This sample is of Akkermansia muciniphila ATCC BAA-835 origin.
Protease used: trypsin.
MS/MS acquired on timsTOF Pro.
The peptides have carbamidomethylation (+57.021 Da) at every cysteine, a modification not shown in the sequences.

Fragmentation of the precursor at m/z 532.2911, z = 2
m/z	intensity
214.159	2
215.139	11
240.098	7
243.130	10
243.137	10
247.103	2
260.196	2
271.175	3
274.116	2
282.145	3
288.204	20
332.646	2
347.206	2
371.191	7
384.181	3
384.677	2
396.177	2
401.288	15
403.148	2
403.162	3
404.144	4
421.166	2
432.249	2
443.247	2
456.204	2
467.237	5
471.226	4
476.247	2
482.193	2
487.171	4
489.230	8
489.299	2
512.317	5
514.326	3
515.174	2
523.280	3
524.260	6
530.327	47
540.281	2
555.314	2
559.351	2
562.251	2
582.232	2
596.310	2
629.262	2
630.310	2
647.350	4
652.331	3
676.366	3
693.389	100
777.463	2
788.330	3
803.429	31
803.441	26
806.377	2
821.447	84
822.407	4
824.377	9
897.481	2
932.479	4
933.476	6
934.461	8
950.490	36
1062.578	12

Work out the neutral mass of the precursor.
1062.568 Da, i.e. (m/z − 1.00728) × 2.

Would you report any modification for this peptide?
No.

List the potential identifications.
LEQYEIIR
Posterior probability: 0.99

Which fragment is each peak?
a2 (215.139), EI internal (243.130), y2-NH3 (271.175), y2 (288.204), b3 (371.191), y3 (401.288), y7-NH3^2 (467.237), y4-H2O (512.317), parent-H2O^2 (523.280), y4 (530.327), y5-NH3 (676.366), y5 (693.389), y6-H2O (803.441), y6 (821.447), y7-H2O (932.479), y7 (950.490)

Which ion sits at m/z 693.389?
At m/z 693.389: y5, corresponding to the last 5 residues (YEIIR), charge 1+.

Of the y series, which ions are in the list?
y2, y3, y4, y5, y6 and y7.

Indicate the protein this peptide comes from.
non-specific serine/threonine protein kinase (Amuc_0080, B2ULD6), residues 70 to 77.